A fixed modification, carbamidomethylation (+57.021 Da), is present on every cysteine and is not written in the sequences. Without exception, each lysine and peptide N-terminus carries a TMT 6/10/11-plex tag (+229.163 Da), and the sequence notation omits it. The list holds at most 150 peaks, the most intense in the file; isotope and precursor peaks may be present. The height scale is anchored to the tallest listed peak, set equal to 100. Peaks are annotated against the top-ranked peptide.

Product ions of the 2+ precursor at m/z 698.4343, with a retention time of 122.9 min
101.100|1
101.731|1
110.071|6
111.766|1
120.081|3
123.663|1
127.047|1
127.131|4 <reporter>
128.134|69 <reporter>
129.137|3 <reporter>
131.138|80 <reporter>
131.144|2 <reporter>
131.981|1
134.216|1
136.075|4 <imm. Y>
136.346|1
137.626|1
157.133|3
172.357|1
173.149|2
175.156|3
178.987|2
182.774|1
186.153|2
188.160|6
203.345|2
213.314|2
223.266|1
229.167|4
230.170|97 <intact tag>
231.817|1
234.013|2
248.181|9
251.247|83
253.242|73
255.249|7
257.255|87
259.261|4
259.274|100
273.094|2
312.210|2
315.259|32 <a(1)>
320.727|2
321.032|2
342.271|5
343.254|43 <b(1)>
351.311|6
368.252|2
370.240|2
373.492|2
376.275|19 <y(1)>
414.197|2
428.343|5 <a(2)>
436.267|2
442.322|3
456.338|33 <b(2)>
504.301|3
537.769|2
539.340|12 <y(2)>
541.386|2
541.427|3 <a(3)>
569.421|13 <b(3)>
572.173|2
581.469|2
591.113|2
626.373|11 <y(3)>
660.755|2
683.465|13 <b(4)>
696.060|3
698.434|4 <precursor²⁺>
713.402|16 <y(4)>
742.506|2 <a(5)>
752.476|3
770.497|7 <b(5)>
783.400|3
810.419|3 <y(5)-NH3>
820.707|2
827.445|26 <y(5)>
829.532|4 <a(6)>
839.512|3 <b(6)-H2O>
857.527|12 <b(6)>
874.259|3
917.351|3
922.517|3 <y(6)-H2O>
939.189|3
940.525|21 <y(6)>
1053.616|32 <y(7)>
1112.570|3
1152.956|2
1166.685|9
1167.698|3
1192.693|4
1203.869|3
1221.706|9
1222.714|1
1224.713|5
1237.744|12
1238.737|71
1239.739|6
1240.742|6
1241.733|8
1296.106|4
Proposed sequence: ILLNSSYK
Estimated confidence: near certain
Mods: only the fixed ones | Calculated monoisotopic mass: 1394.8539 Da | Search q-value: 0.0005 | From protein: Poly [ADP-ribose] polymerase (MGAL_10B032600, A0A8B6CYA7) | Protein positions: 1222-1229 | Species: Mytilus galloprovincialis | Neutral mass: 1394.854 Da | Order taken from the database: none

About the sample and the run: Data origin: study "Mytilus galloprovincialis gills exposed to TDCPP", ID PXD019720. Organism(s): Mytilus galloprovincialis. Sample details: run type: fraction series; material: gills; mixed conditions: control, solvent control (acetone) and TDCPP 10 µg/L at 7 and 28 days; extract: high pH reversed-phase peptide fraction; fraction: fraction 8. Enzymatic digestion was performed using trypsin. For these measurements the instrument was LTQ Orbitrap Elite.